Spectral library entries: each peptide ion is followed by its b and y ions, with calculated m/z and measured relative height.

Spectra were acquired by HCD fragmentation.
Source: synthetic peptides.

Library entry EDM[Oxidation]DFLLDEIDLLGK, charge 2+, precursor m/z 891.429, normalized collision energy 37
147.1128 20 y1
204.1343 100 y2
245.0768 44 b2
317.2183 71 y3
392.1122 15 b3
430.3024 47 y4
507.1392 16 b4
545.3293 52 y5
654.2076 14 b5
658.4134 22 y6
767.2916 8 b6
787.4560 23 y7
902.4829 52 y8
1015.5670 63 y9
1128.6511 33 y10
1275.7195 6 y11
1390.7465 3 y12

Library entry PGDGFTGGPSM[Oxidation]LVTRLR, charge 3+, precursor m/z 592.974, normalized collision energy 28
155.0815 17 b2
175.1190 7 y1
270.1085 26 b3
327.1299 13 b4
474.1983 12 b5
544.8159 4 y9²⁺
573.3266 9 y10²⁺
575.2460 3 b6
601.8373 41 y11²⁺
652.3612 67 y12²⁺
725.8954 19 y13²⁺
754.4061 46 y14²⁺
811.9196 41 y15²⁺
840.4303 100 y16²⁺

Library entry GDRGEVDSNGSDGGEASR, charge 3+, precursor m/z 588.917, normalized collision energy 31
173.0557 4 b2
175.1190 9 y1
262.1510 12 y2
288.6404 1 y6²⁺
307.6483 1 b6²⁺
329.1568 5 b3
333.1881 33 y3
346.1539 10 y7²⁺
365.1617 9 b7²⁺
386.1783 3 b4
389.6699 9 y8²⁺
408.6778 6 b8²⁺
418.1807 1 y9²⁺
462.2307 17 y4
465.6992 3 b9²⁺
494.2100 11 b10²⁺
515.2208 35 b5
519.2521 39 y5
576.2736 100 y6
614.2892 37 b6
691.3005 96 y7
729.3162 62 b7
778.3326 34 y8
816.3483 31 b8
835.3541 33 y9
930.3912 11 b9
949.3970 3 y10
987.4126 9 b10
1036.4290 1 y11
1074.4447 1 b11

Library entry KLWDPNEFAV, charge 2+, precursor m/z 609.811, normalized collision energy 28
118.0863 25 y1
189.1234 37 y2
242.1863 3 b2
336.1918 4 y3
377.6978 3 b6²⁺
428.2656 11 b3
442.2191 26 b7²⁺
515.7533 8 b8²⁺
543.2925 28 b4
551.2719 20 b9²⁺
640.3453 2 b5
676.3301 7 y6
754.3882 18 b6
791.3570 2 y7
883.4308 100 b7
977.4363 1 y8
1030.4993 66 b8
1101.5364 41 b9

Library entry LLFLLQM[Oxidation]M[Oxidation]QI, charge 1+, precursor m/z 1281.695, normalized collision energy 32
227.1754 28 b2
260.1605 13 y2
374.2438 100 b3
407.1959 25 y3
487.3279 41 b4
554.2313 29 y4
600.4119 22 b5
682.2899 15 y5
728.4705 11 b6
875.5059 10 b7

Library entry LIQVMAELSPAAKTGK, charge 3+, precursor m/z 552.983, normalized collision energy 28
147.1128 15 y1
204.1343 5 y2
227.1754 54 b2
305.1819 5 y3
336.7056 44 y7²⁺
355.2340 21 b3
380.2216 7 y8²⁺
433.2769 5 y4
436.7636 4 y9²⁺
454.3024 4 b4
501.2849 8 y10²⁺
504.3140 6 y5
536.8035 26 y11²⁺
575.3511 5 y6
602.3237 51 y12²⁺
651.8579 67 y13²⁺
656.3800 7 b6
672.4039 69 y7
715.8872 100 y14²⁺
759.4359 36 y8
772.4293 47 y15²⁺
785.4226 17 b7
872.5200 17 y9
1001.5626 11 y10
1072.5997 10 y11
1203.6401 12 y12

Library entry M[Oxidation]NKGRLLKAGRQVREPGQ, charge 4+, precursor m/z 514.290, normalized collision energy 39
147.0764 25 y1
204.0979 12 y2
262.0856 4 b2
301.1506 21 y3
302.1552 9 b5²⁺
358.6972 1 b6²⁺
409.2302 2 y11³⁺
414.5802 1 b11³⁺
415.2393 1 b7²⁺
457.2664 2 b12³⁺
479.2867 2 b8²⁺
484.6196 2 y13³⁺
485.2649 14 y8²⁺
490.2892 10 b13³⁺
513.7756 8 y9²⁺
514.8053 5 b9²⁺
536.6533 7 y14³⁺
543.3160 6 b10²⁺
549.2941 45 y10²⁺
555.6604 100 y15³⁺
585.3370 5 b15³⁺
586.2944 4 y5
598.3588 79 y16³⁺
613.3416 42 y11²⁺
621.3666 5 b11²⁺
636.3730 47 y17³⁺
636.6951 48 b17³⁺
669.8837 14 y12²⁺
685.3628 7 y6
726.4257 14 y13²⁺
804.4763 2 y14²⁺
813.4213 9 y7

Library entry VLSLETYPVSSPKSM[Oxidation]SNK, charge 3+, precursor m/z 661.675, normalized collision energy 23
213.1598 23 b2
300.1918 6 b3
348.1878 1 y3
404.2051 1 y7²⁺
413.2758 1 b4
447.7211 1 y8²⁺
542.3184 2 b5
582.2552 1 y5
589.2977 8 y11²⁺
643.3661 1 b6
670.8294 7 y12²⁺
721.3532 18 y13²⁺
785.8745 28 y14²⁺
807.4029 1 y7
842.4166 14 y15²⁺
885.9326 100 y16²⁺
894.4349 1 y8
942.4746 5 y17²⁺
981.4670 1 y9
1177.5881 3 y11
1340.6515 1 y12

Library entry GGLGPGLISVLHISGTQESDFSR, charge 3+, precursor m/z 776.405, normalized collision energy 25
175.1190 3 y1
228.1343 11 b3
285.1557 24 b4
439.2299 3 b6
524.2463 2 y4
551.3244 2 b12²⁺
552.3140 10 b7
611.2784 2 y5
665.3981 14 b8
738.8575 8 y13²⁺
740.3210 4 y6
788.3917 7 y14²⁺
831.9077 52 y15²⁺
888.4498 69 y16²⁺
944.9918 9 y17²⁺
973.5025 23 y18²⁺
1022.0289 100 y19²⁺
1026.4487 8 y9
1050.5397 58 y20²⁺
1113.4807 16 y10
1226.5648 4 y11

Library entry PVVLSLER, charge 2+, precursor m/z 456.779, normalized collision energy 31
175.1190 8 y1
197.1284 52 b2
296.1969 17 b3
304.1616 1 y2
409.2809 2 b4
417.2456 4 y3
496.3130 1 b5
504.2776 23 y4
617.3617 44 y5
716.4301 100 y6
815.4985 26 y7

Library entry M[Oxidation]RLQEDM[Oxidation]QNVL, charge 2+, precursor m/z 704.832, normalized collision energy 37
132.1019 5 y1
231.1703 10 y2
304.1438 20 b2
337.6682 2 b5²⁺
395.1816 27 b6²⁺
417.2278 16 b3
468.6993 16 b7²⁺
532.7286 5 b8²⁺
545.2864 55 b4
589.7501 4 b9²⁺
639.2843 3 b10²⁺
674.3290 38 b5
789.3560 100 b6
936.3914 47 b7
1064.4500 11 b8
1178.4929 13 b9

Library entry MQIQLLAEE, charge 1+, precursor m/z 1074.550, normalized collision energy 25
260.1064 45 b2
373.1904 45 b3
501.2490 57 b4
614.3331 100 b5
702.3668 20 y6
727.4171 81 b6
798.4542 94 b7
927.4968 63 b8